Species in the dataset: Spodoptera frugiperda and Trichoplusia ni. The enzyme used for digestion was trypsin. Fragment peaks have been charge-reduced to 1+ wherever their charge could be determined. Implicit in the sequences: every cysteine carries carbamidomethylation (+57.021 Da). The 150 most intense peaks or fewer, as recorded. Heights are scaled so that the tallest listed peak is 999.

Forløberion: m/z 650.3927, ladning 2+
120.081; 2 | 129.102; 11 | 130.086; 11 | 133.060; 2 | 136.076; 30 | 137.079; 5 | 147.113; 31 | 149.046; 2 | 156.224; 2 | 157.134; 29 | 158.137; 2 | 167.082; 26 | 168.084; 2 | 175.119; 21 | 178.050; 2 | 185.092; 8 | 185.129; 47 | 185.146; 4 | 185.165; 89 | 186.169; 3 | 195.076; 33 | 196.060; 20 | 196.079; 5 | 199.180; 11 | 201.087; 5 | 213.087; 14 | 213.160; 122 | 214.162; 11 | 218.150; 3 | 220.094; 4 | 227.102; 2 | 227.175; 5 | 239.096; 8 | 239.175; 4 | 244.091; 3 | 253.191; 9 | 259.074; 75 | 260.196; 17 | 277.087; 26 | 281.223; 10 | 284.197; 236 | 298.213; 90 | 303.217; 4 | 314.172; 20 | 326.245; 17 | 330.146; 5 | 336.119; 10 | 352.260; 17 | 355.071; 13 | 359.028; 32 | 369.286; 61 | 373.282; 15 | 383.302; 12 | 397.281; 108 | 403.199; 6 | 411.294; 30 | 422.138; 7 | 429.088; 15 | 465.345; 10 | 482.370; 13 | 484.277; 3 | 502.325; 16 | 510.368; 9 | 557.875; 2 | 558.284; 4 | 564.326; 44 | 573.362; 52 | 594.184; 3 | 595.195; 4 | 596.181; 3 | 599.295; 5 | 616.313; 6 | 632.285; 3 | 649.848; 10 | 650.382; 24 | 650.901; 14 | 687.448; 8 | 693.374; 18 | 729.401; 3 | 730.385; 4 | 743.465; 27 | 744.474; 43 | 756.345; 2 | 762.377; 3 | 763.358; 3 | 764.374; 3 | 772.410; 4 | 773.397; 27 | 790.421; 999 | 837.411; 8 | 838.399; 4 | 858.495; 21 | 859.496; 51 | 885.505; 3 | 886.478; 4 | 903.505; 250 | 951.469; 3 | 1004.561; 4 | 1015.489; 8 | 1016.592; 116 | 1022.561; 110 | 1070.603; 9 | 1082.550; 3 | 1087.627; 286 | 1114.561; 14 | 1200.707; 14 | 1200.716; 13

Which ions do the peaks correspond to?
ion	m/z
y6	790.421
y9	1087.627
y7	903.505
b3	284.197
b2	213.160
y8	1016.592
b4	397.281
int(LAL)	298.213
a2	185.165
a4	369.286
int(LA)	185.129
y4	564.326
int(LALL)	411.294
int(LA-CO)	157.134
y6-NH3	773.397
y1	175.119
y5	693.374
y10	1200.707
a5	482.370
b2 13C	214.162
int(LL-CO)	199.180
b5	510.368
y9-NH3	1070.603
int(PEFNK)	616.313
int(LL)	227.175
y6-H2O	772.410
y7-NH3	886.478
y2	303.217
a2 13C	186.169
int(PE)	227.102
int(LA-CO) 13C	158.137
Imm-F	120.081

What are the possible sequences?
VLALLPEFNKR
Confidence: confident, 99%
Next best: none found